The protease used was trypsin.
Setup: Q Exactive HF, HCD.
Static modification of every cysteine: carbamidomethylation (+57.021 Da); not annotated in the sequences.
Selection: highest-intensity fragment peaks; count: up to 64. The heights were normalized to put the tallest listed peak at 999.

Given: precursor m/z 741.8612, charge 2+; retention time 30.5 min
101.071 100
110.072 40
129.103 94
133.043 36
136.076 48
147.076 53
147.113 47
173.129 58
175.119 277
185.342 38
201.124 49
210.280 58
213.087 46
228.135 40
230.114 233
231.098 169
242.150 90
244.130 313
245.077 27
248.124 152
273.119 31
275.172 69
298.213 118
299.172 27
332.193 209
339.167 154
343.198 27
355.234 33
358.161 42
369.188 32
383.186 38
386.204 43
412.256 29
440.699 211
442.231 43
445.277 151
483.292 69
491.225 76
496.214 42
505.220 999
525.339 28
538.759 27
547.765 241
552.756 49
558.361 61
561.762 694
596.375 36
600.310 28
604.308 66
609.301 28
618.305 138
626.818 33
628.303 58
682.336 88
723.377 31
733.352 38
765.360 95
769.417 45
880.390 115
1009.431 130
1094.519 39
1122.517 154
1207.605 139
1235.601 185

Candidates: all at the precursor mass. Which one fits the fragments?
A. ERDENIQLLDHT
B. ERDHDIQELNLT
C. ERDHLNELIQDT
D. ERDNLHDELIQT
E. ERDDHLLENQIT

D, namely ERDNLHDELIQT. b and y ion matches: 1 for A, 1 for B, 3 for C, 13 for D and 3 for E.

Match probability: 98%
Fragment matches: y2 at 248.124; b5 at 628.303; b6 at 765.360; b6^2 at 383.186; b7 at 880.390; b7^2 at 440.699; b8 at 1009.431; b8^2 at 505.220; b9 at 1122.517; b9^2 at 561.762; b10 at 1235.601; b10^2 at 618.305; b11^2 at 682.336; y2-H2O at 230.114; y2-NH3 at 231.098; y3-H2O at 343.198; b8-H2O^2 at 496.214; b9-H2O^2 at 552.756; b10-H2O^2 at 609.301; a5 at 600.310; a9 at 1094.519; a10 at 1207.605; prec-NH3^2 at 733.352; NL internal at 228.135; IQ internal at 242.150; DE internal at 245.077; LIQ internal at 355.234; DEL internal at 358.161; immonium Q at 101.071; immonium H at 110.072